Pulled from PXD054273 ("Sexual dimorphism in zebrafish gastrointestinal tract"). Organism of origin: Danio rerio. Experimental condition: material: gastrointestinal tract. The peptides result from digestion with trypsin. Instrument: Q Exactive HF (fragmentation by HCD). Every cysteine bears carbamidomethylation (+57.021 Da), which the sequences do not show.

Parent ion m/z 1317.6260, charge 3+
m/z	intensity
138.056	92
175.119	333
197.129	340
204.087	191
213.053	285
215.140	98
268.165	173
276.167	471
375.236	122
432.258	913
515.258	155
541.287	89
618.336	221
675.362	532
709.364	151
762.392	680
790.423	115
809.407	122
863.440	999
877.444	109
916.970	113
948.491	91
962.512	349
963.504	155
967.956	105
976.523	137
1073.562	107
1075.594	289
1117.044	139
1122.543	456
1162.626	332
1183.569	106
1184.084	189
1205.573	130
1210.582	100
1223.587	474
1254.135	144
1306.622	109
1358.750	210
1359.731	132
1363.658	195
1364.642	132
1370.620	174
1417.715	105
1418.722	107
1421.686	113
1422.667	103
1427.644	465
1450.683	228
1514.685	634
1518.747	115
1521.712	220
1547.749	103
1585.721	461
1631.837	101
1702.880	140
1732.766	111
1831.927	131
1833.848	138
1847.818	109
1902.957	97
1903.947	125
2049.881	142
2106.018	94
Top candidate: LTAPASLNAHVSPVCLAEASDNFASGM(ox)TCVTSGWGVTR (0.99)
Mods: oxidation on M27; Molecular formula: C167H264N48O57S3; Explained intensity: 73%; Bond coverage: 24 of 37; From protein: chymotrypsin (ctrb.3, Q561U4); Neutral mass: 3949.856 Da; Order not fixed by the main ion series: L1-T2, A3-H10, P13-V14, C15-A17, S20-N22
Marked peaks: y1+ 175.119, b2-H2O+ 197.129, b2+ 215.140, b3-H2O+ 268.165, y2+ 276.167, y3+ 375.236, y4+ 432.258, y5+ 618.336, y6+ 675.362, y7+ 762.392, y8+ 863.440, y9+ 962.512, b10+ 976.523, b11+ 1075.594, y10+ 1122.543, b12+ 1162.626, b23++ 1183.569, y11-H2O+ 1205.573, b24-NH3++ 1210.582, y11+ 1223.587, y12-CH4SO+ 1306.622, b14+ 1358.750, b27++ 1364.642, y12+ 1370.620, y13+ 1427.644, y14-CH4SO+ 1450.683, y14+ 1514.685, y15-CH4SO+ 1521.712, y15+ 1585.721, b17+ 1702.880, y16+ 1732.766, b18+ 1831.927, b19+ 1902.957, b19+ isotope 1903.947